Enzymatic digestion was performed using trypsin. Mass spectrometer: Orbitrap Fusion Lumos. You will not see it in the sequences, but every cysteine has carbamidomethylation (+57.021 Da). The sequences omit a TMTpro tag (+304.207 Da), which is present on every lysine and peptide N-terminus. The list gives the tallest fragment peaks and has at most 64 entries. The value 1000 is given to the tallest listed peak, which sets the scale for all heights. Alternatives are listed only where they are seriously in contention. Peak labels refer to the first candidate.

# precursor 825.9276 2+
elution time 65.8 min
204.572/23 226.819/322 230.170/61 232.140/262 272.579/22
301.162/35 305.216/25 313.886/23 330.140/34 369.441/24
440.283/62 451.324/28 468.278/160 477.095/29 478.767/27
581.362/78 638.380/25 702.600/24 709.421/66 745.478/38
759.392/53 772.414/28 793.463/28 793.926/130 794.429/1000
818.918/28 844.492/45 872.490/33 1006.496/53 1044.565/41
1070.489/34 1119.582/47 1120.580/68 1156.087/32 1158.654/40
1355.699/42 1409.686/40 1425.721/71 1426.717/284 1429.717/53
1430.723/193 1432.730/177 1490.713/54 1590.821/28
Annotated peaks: 232.140 [y2+] | 468.278 [b1+] | 793.926 [prec-CH4SO++] | 581.362 [b2+] | 709.421 [b4+] | 440.283 [a1+] | 1006.496 [y10-CH4SO+] | 1119.582 [y11-CH4SO+] | 844.492 [a5+] | 1044.565 [b7+] | 330.140 [y3-NH3+] | 1070.489 [y10+] | 872.490 [b5+] | 305.216 [cleaved tag] | 638.380 [b3+]
Peptide: YIGAYTALM(ox)DGR
How sure: 0.99
Precursor error: -0.1 ppm
Share of listed intensity explained: 28%
Cleavages seen: 7 of 11
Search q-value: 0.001
Precursor neutral mass: 1649.841 Da
Order not fixed by the main ion series: T6-A7, L8-D10, G11-R12